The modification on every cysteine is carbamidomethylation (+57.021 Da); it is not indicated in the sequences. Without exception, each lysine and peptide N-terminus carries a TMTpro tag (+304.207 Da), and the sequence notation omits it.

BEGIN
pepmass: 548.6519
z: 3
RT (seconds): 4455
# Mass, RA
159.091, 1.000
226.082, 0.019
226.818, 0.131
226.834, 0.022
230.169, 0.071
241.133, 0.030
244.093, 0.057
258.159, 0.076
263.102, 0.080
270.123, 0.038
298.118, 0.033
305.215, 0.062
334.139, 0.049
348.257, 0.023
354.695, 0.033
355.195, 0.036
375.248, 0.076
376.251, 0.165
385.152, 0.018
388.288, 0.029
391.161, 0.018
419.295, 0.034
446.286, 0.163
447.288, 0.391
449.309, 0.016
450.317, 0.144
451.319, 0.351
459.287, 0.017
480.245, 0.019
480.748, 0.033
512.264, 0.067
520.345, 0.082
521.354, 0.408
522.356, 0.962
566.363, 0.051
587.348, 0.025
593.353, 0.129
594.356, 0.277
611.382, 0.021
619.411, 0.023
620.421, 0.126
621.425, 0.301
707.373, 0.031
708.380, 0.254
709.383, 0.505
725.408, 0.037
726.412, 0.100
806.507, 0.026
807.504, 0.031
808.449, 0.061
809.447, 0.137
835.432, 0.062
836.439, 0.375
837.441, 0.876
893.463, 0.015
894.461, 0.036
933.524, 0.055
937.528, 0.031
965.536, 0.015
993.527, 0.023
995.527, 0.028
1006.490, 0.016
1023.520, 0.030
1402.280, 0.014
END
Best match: AAFDQWVAK (confidence 0.99)
Calculated monoisotopic mass: 1642.9328 Da | Error: +0.6 ppm | Backbone bonds with an ion: 8 of 8 | Neutral mass: 1642.934 Da | Order not shown by the fragments: none
Fragment matches:
451.319 → y1
522.356 → y2
621.425 → y3
807.504 → y4
376.251 → b1
447.288 → b2
594.356 → b3
709.383 → b4
837.441 → b5
1023.520 → b6
1006.490 → b6-NH3
348.257 → a1
419.295 → a2
566.363 → a3
809.447 → a5
995.527 → a6
244.093 → DQ internal
263.102 → FD internal
334.139 → AFD internal
391.161 → FDQ internal
159.091 → W immonium
305.215 → cleaved tag

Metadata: enzyme=trypsin. MS instrument: Orbitrap Fusion Lumos.